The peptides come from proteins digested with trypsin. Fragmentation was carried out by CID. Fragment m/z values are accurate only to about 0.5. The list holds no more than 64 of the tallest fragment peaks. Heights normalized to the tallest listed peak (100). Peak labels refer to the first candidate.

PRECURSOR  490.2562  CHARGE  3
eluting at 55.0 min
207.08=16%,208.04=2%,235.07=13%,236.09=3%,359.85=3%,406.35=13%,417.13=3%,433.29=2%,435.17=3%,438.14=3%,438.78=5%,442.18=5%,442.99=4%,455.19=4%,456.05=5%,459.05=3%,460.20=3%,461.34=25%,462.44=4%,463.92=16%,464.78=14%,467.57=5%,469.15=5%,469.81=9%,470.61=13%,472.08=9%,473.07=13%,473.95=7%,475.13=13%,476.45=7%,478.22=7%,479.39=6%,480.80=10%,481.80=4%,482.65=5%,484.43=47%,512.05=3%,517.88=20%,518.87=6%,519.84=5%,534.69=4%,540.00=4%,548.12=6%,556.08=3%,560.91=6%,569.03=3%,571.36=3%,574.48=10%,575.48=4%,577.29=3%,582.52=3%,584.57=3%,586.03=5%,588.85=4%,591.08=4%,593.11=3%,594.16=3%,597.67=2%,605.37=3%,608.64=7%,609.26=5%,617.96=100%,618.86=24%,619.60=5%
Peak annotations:
  475.13 y4
  517.88 y9++
  574.48 y10++
  617.96 y11++
  235.07 b2
  435.17 b4
  548.12 b5
  207.08 a2
  461.34 y8++ or y12+++
  484.43 prec-H2O+++
Shortlist:
- SFSILGNFQDGKR	medium
- SFSIIGDFQNGKR	very low
Another sequence also explains some of the peaks.
Observed mass: 1467.747 Da